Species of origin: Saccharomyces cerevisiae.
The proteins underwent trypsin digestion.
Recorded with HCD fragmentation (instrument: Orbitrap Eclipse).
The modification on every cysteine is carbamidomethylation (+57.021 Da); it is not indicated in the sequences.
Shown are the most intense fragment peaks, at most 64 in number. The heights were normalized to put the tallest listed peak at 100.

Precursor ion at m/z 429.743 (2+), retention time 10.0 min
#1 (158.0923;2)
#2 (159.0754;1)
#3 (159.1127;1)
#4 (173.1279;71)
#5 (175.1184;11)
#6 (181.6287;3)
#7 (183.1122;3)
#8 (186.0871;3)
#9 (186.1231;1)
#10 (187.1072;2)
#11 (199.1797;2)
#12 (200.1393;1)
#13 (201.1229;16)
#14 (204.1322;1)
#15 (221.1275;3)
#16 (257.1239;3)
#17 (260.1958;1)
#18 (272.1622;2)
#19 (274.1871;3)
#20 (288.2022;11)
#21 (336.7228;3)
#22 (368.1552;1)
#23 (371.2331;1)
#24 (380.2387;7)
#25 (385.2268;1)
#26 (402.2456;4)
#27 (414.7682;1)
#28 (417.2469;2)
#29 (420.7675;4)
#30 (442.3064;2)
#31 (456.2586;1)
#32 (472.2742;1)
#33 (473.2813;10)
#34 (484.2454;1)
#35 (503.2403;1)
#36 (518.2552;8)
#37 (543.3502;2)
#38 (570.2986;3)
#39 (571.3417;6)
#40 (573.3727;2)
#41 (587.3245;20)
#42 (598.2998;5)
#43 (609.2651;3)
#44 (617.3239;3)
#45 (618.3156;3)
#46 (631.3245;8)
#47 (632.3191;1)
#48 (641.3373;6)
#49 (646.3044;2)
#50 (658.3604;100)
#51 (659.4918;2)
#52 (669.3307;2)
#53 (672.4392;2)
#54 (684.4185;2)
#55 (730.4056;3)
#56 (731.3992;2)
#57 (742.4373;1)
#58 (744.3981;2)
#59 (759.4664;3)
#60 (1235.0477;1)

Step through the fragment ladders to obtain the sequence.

The 2+ precursor at m/z 429.743 corresponds to a neutral mass of 857.471 Da.

The y ions, taken from the C-terminus, build up from water plus a proton (19.018):
y1 175.1184: +156.1006 = R
y2 274.1871: +99.0687 = V
y3 402.2456: +128.0585 = Q
y4 473.2813: +71.0357 = A
y5 587.3245: +114.0432 = N
y6 658.3604: +71.0359 = A
From the end of the y ladder to the whole peptide (MH+): 200.12 = a gap that fits L/I + S, or T + V (order open)

b fragments, read from the N-terminus, starting with one proton (1.007):
b2 201.1229: +200.1156 = a gap that fits L/I + S, or T + V (order open)
b3 272.1622: +71.0393 = A

Reading, N- to C-terminus: (200.1156 Da)ANAQVR (unresolved stretches are given as masses).

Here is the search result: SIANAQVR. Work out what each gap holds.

SI weighs 200.116, for the gap of 200.1156.
Total: 857.472 Da calculated, 857.471 Da from the precursor.

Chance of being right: 99%
Matched peaks: y6 658.3604, a2 173.1279, y5 587.3245, b2 201.1229, y1 175.1184, y4 473.2813, y6-NH3 641.3373, y3 402.2456, y5-NH3 570.2986, y2 274.1871, b2-H2O 183.1122, int AN 186.0871, int ANA 257.1239, y1-NH3 158.0923, b3 272.1622, y4-NH3 456.2586